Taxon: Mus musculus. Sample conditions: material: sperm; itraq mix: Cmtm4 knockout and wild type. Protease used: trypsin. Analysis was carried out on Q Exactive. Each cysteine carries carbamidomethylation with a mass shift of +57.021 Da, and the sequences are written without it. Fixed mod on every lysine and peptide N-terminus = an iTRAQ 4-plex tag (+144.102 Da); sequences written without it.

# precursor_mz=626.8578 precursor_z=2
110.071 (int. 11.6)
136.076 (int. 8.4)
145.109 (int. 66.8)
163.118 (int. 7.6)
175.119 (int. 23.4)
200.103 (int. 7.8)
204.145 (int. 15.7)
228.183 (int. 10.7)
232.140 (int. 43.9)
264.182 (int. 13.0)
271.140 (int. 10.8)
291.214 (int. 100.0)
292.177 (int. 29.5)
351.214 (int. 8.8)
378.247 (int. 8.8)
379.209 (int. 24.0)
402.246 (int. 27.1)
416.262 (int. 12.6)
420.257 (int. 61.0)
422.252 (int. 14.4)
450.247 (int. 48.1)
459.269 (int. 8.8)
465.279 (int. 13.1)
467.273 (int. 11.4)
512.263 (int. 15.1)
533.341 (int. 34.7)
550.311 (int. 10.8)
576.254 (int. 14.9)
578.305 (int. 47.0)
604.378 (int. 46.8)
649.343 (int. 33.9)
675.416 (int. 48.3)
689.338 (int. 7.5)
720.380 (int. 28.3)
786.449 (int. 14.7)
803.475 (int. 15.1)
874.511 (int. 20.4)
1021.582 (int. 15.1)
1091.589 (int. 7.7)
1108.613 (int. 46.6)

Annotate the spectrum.
291.214 = y(1); 420.257 = y(2); 533.341 = y(3); 604.378 = y(4); 675.416 = y(5); 803.475 = y(6); 874.511 = y(7); 1021.582 = y(8); 232.140 = b(1); 379.209 = b(2); 450.247 = b(3); 578.305 = b(4); 649.343 = b(5); 720.380 = b(6); 402.246 = y(2)-H2O; 786.449 = y(6)-NH3; 204.145 = a(1); 351.214 = a(2); 422.252 = a(3); 550.311 = a(4); 200.103 = int AQ; 271.140 = int AQA; 145.109 = cleaved tag

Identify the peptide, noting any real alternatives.
SFAQAAIEK
Estimated probability: 99%
Could also be: none found

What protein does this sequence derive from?
Isoleucine--tRNA ligase, mitochondrial (Iars2, Q8BIJ6), residues 186 to 194.

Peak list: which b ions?
b1, b2, b3, b4, b5 and b6.

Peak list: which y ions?
y1, y2, y3, y4, y5, y6, y7 and y8.